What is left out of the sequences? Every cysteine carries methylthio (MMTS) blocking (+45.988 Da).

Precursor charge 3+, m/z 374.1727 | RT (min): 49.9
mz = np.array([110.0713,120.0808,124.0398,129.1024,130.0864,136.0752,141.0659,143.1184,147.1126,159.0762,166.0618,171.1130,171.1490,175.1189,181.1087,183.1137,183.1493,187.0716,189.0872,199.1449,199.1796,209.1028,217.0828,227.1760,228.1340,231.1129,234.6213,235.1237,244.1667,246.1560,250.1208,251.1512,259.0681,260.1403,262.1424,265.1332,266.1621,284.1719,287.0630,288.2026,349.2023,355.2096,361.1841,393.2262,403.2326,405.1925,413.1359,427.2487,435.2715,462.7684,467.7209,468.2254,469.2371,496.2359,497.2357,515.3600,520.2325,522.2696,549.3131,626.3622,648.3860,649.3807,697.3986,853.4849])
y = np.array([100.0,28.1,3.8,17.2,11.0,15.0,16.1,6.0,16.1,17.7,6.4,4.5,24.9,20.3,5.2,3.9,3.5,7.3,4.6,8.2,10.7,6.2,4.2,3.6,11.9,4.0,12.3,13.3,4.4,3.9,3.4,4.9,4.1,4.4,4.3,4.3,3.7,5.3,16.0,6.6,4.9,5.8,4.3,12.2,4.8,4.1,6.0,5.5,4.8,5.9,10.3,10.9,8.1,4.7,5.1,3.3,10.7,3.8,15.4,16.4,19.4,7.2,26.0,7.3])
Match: GECHVNFIR
Reliability: very high
Next best: none
Modifications: only the fixed ones; Molecular formula: C47H73N15O13S2; Precursor error: +0.8 ppm; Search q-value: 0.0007; Source protein: Beta-mannosidase (Manba, Q4FZV0); Organism: Rattus norvegicus; Neutral mass: 1119.496 Da; Order not shown by the fragments: G1-E2
Annotation: 110.0713: immonium H, 120.0808: immonium F, 175.1189: y1, 648.3860: y5, 159.0762: a2, 549.3131: y4, 393.2262: y6++, 468.2254: y7++ 13C, 467.7209: y7++, 187.0716: b2, 288.2026: y2, 435.2715: y3, 361.1841: internal VNF
Likely interfering peptide: VVAGVASALAHK, 3+, precursor 374.89. Ions: 147.1126: y1, 199.1449: b2, 284.1719: y2, 355.2096: y3, 626.3622: y6, 697.3986: y7, 853.4849: y9

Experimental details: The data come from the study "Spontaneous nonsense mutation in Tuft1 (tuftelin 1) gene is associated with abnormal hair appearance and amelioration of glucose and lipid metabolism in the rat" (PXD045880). Taxonomy: Rattus norvegicus. For digestion, trypsin was used. The mass spectrometer used was Orbitrap Exploris 480, with HCD as the fragmentation method.